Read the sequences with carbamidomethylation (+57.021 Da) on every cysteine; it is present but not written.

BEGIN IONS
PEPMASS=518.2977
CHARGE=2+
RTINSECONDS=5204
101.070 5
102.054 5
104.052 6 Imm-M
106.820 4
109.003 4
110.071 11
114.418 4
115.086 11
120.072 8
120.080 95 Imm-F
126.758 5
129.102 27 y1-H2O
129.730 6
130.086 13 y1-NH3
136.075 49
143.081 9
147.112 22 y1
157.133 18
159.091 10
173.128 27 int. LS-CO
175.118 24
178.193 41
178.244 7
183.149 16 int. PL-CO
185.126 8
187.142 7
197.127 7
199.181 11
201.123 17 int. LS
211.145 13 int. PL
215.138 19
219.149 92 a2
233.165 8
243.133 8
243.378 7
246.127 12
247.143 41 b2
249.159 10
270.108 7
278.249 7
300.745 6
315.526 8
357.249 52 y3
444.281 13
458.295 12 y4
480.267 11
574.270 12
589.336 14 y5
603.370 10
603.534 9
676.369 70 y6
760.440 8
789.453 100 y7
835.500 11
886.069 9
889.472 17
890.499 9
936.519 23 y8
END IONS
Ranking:
#1 VFLSMTPLK (99%)
Modified residues: none; Theoretical neutral mass: 1034.5834 Da; Precursor error: -2.5 ppm; Protein's organism: Homo sapiens; Neutral mass: 1034.581 Da; Order not shown by the fragments: P7-L8

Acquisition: The sample was prepared from Homo sapiens. Sample conditions: material: retinal pigment epithelium, organelle-enriched fraction; clinical group: early AMD (Minnesota Grading System stage 2). Protease: trypsin. Instrument of acquisition: Orbitrap Fusion Lumos.